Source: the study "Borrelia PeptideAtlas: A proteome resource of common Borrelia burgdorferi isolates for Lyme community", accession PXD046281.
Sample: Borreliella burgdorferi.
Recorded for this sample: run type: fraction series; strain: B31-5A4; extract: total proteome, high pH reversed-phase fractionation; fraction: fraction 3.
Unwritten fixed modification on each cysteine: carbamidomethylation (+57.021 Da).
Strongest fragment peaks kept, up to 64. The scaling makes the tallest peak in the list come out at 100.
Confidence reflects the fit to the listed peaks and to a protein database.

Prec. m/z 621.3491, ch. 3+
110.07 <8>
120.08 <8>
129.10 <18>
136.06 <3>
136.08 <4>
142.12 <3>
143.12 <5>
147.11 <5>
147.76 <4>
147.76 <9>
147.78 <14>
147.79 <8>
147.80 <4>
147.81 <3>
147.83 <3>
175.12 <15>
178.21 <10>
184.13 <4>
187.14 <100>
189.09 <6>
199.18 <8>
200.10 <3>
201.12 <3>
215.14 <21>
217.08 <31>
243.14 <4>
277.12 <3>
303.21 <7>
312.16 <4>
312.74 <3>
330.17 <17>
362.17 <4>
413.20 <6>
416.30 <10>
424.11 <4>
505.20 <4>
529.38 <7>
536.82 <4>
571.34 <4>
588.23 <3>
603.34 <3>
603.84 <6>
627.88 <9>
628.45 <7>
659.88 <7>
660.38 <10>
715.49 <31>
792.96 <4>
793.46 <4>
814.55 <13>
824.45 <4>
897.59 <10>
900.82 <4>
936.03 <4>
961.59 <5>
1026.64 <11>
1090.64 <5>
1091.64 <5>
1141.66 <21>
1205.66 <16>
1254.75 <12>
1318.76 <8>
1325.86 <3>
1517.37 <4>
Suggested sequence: TLSEIIDEM(ox)VSVILKR - almost certain
Modifications: oxidation on M9
Calculated monoisotopic mass: 1861.0231 Da
Precursor mass error: +1.3 ppm
Intensity explained: 71%
Backbone bonds with an ion: 12 of 15
Neutral mass: 1861.025 Da
Order taken from the database: T1-L2, S3-I5
Fragment ions:
110.07 <8> "?"
120.08 <8> "?"
129.10 <18> "?"
136.06 <3> "?"
136.08 <4> "?"
142.12 <3> "?"
143.12 <5> "?"
147.11 <5> "?"
147.76 <4> "?"
147.76 <9> "?"
147.78 <14> "?"
147.79 <8> "?"
147.80 <4> "?"
147.81 <3> "?"
147.83 <3> "?"
175.12 <15> "y1"
178.21 <10> "?"
184.13 <4> "?"
187.14 <100> "a2"
189.09 <6> "int(SE-CO)"
199.18 <8> "?"
200.10 <3> "?"
201.12 <3> "int(LS)"
215.14 <21> "b2"
217.08 <31> "int(SE)"
243.14 <4> "int(EI)"
277.12 <3> "?"
303.21 <7> "y2"
312.16 <4> "int(LSE-H2O)"
312.74 <3> "?"
330.17 <17> "int(LSE)"
362.17 <4> "?"
413.20 <6> "b4-H2O"
416.30 <10> "y3"
424.11 <4> "?"
505.20 <4> "int(IDEM(ox))"
529.38 <7> "y4"
536.82 <4> "y9-H2O(2+)"
571.34 <4> "y10-CH4SO(2+)"
588.23 <3> "?"
603.34 <3> "y10(2+)"
603.84 <6> "?"
627.88 <9> "y11-CH4SO(2+)"
628.45 <7> "y5"
659.88 <7> "y11(2+)"
660.38 <10> "y11(2+) M+1"
715.49 <31> "y6"
792.96 <4> "?"
793.46 <4> "?"
814.55 <13> "y7"
824.45 <4> "y14(2+)"
897.59 <10> "y8-CH4SO"
900.82 <4> "?"
936.03 <4> "?"
961.59 <5> "y8"
1026.64 <11> "y9-CH4SO"
1090.64 <5> "y9"
1091.64 <5> "y9 M+1"
1141.66 <21> "y10-CH4SO"
1205.66 <16> "y10"
1254.75 <12> "y11-CH4SO"
1318.76 <8> "y11"
1325.86 <3> "?"
1517.37 <4> "?"